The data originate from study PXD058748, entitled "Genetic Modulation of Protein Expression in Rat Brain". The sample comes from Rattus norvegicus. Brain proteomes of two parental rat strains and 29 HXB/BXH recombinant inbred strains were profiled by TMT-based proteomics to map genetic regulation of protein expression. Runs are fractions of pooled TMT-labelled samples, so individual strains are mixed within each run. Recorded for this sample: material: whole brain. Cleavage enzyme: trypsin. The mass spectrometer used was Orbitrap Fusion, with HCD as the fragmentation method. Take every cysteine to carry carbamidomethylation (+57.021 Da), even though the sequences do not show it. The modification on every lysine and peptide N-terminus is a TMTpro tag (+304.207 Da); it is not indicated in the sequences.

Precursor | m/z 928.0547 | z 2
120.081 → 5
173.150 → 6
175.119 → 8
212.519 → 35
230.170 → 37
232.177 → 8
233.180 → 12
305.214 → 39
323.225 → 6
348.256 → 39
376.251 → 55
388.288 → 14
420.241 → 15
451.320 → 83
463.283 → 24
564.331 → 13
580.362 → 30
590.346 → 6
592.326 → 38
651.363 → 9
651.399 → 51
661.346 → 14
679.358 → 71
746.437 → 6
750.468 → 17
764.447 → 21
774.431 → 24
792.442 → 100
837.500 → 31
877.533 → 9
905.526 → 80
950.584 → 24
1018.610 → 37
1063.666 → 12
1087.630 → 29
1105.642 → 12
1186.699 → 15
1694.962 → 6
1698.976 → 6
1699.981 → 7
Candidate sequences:
1. ASESLILSVAEK | very high
PTMs: only the fixed ones
Explained intensity: 83%
Organism: Rattus norvegicus
Stretches of unproven order: none
Peak assignments: 305.214 [tag ion], 348.256 [a1], 376.251 [b1], 451.320 [y1], 463.283 [b2], 564.331 [a3], 580.362 [y2], 592.326 [b3], 651.363 [a4], 651.399 [y3], 661.346 [b4-H2O], 679.358 [b4], 750.468 [y4], 764.447 [a5], 774.431 [b5-H2O], 792.442 [b5], 837.500 [y5], 877.533 [a6], 905.526 [b6], 950.584 [y6], 1018.610 [b7], 1063.666 [y7], 1087.630 [b8-H2O], 1105.642 [b8], 1186.699 [b9-H2O]